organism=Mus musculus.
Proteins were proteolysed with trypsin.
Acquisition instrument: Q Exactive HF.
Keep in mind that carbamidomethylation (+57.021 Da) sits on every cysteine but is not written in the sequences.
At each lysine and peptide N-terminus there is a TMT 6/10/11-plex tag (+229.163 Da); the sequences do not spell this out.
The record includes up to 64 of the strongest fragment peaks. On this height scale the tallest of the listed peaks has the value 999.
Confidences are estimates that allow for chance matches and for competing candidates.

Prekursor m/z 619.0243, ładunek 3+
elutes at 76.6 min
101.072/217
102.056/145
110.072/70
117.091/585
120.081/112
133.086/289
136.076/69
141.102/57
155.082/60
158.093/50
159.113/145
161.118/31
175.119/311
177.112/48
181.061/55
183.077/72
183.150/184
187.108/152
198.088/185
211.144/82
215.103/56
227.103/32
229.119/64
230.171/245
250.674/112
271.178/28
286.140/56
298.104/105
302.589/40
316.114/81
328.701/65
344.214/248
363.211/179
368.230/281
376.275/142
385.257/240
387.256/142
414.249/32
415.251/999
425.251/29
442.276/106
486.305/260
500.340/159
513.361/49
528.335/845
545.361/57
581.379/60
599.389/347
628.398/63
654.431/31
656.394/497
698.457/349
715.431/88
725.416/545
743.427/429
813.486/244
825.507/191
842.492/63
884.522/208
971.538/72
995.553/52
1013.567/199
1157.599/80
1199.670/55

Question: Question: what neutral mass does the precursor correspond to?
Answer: M = (m/z − 1.00728) × 3 = 1854.051 Da.

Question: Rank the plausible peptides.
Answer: NAIQSVEADVLTPIR - 0.99

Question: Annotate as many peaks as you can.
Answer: 415.251 b2, 528.335 b3, 725.416 b5-H2O, 656.394 b4, 743.427 b5, 698.457 y6, 599.389 y5, 175.119 y1, 368.230 y3-NH3, 486.305 y4, 344.214 b1, 230.171 whole tag, 813.486 y7, 385.257 y3, 101.072 immonium Q, 884.522 y8, 1013.567 y9, 183.150 int(PI-CO), 500.340 a3, 187.108 int(SV), 102.056 immonium E, 159.113 int(SV-CO), 387.256 a2, 298.104 int(EAD-H2O), 715.431 a5, 211.144 int(PI), 316.114 int(EAD), 1157.599 b9, 971.538 b7, 229.119 int(VE), 842.492 b6, 628.398 a4, 581.379 y5-H2O, 215.103 int(DV), 286.140 int(ADV), 1199.670 y11, 995.553 y9-H2O, 158.093 y1-NH3, 271.178 y2-NH3

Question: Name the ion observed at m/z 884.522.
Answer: Assignment for m/z 884.522: y8, i.e. the last 8 residues (ADVLTPIR), charge 1+.

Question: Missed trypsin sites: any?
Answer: None present.